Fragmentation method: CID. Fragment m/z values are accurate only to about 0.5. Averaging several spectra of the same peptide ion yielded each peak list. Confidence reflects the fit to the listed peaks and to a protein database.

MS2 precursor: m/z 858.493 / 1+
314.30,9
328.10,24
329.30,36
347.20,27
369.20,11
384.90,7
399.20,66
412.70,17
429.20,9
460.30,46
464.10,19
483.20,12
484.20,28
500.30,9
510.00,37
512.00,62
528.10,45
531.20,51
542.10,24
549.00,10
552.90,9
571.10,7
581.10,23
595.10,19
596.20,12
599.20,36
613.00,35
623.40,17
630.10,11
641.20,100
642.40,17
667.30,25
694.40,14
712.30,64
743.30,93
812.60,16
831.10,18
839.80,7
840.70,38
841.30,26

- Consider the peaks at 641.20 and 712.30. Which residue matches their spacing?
  The residue matching the gap of 71.10 is alanine (A), residue mass 71.04.

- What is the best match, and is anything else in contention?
  #1 DLVAIEAK - 0.99

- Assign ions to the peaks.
  y(3) (347.20); y(4) (460.30); y(5) (531.20); y(7) (743.30); b(3) (328.10); b(4) (399.20); b(6) (641.20); b(7) (712.30); b(6)-H2O (623.40); b(7)-H2O (694.40); a(5) (484.20)

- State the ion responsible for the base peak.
  m/z 641.20 is due to b(6), that is, the first 6 residues (DLVAIE), charge 1+.

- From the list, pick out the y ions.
  y3, y4, y5 and y7.